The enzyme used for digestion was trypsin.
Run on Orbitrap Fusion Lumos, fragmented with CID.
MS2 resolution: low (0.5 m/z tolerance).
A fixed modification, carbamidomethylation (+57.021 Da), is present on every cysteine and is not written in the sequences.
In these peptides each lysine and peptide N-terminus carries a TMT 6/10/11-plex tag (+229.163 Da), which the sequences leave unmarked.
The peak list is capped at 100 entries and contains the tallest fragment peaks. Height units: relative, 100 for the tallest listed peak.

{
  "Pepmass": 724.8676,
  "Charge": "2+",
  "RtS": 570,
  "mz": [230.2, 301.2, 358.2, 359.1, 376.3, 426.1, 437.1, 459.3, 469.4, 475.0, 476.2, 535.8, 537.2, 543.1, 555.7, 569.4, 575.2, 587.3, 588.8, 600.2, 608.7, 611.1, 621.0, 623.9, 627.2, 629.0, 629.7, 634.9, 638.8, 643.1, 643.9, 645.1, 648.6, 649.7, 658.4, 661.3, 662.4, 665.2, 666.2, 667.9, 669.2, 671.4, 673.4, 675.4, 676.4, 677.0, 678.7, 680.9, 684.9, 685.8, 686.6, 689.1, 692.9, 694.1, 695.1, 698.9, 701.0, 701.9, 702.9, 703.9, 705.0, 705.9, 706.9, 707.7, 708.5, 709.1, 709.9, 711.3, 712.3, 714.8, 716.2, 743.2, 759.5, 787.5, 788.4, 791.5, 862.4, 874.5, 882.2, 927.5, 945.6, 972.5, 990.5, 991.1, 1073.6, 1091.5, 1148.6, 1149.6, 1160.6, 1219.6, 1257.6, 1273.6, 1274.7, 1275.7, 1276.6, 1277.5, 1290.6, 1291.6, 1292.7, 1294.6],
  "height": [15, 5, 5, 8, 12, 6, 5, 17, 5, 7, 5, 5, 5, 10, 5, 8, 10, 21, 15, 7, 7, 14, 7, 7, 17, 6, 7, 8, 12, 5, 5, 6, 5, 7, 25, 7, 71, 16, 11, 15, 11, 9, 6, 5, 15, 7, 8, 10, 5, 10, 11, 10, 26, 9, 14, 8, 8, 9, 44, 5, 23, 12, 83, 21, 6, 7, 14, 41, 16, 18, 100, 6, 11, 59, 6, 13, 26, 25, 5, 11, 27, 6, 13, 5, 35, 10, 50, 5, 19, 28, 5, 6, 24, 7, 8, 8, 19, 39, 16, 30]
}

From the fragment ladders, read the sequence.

The precursor's neutral mass is 1447.721 Da, given m/z 724.8676 and charge 2+.

The y ions, taken from the C-terminus, build up from water plus a proton (19.018):
y? 376.3: +357.3 = a mass that would fit K(+229.16)
y? 662.4: +286.1 = a gap, left open
y? 791.5: +129.1 = E
y? 862.4: +70.9 = A
y? 990.5: +128.1 = Q
y? 1091.5: +101.0 = T
y? 1148.6: +57.1 = G
Subtract the last y ion from the whole peptide (MH+): 300.1 = A with the terminal +229.16

b ions in order from the N-terminus, measured from a proton (1.007):
b1 301.2: +300.2 = A with the terminal +229.16
b3 459.3: +158.1 = a gap that could be A + S, or G + T
b4 587.3: +128.0 = Q
b5 658.4: +71.1 = A
b6 787.5: +129.1 = E
b7 874.5: +87.0 = S
b8 945.6: +71.1 = A
b9 1073.6: +128.0 = Q
b10 1160.6: +87.0 = S
b11 1274.7: +114.1 = N
MH+ minus water minus the last b ion: 156.0 = R

We match the spectrum to AGTQAESAQSNR, calculated mass 1447.722 Da.

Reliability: firm, 99%
Assigned peaks: 301.2: b1, 376.3: y3, 459.3: b3, 569.4: b4-H2O, 575.2: y5 or y11 2+, 587.3: b4, 658.4: b5, 662.4: y6, 716.2: precursor-H2O 2+, 759.5: a6, 787.5: b6, 788.4: b6 isotope, 791.5: y7, 862.4: y8, 874.5: b7, 927.5: b8-H2O, 945.6: b8, 972.5: y9-H2O, 990.5: y9, 1073.6: b9, 1091.5: y10, 1148.6: y11, 1149.6: y11 isotope, 1160.6: b10, 1257.6: b11-NH3, 1274.7: b11, 1275.7: b11 isotope